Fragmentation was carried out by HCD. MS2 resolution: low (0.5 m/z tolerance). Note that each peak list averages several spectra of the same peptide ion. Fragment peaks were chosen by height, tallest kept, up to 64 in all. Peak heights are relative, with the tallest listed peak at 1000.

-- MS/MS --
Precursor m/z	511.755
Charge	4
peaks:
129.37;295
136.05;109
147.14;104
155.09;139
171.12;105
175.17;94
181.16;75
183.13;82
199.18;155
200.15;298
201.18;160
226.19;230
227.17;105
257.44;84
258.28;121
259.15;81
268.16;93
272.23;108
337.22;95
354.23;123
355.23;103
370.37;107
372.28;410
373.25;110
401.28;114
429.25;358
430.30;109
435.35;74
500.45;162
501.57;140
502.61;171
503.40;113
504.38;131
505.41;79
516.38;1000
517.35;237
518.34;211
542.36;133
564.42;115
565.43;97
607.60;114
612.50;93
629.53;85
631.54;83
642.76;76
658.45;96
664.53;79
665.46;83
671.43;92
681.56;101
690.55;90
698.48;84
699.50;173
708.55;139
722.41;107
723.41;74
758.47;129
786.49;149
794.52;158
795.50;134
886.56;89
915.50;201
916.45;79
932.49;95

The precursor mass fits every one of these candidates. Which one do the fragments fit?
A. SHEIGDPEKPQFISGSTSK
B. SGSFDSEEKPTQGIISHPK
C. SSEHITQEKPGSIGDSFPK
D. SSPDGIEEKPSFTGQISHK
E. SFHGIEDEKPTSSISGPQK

E: SFHGIEDEKPTSSISGPQK. Count of matched b and y ions: 4 for A, 2 for B, 4 for C, 8 for D and 14 for E.

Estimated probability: 99%
Fragment matches: 147.14: y1 | 258.28: y2-NH3 | 354.23: b3-H2O or y3-H2O | 372.28: y3 or b3 | 401.28: a4 | 429.25: b4 or y4 | 516.38: y5 | 517.35: y5 iso1 | 542.36: b5 | 612.50: b11-H2O^2 or y6-NH3 | 629.53: y6 | 671.43: b6 | 698.48: y7-H2O | 699.50: y7-NH3 or b13-H2O^2 | 708.55: b13^2 | 758.47: a7 | 786.49: b7 or y8-NH3 | 915.50: b8 | 916.45: b8 iso1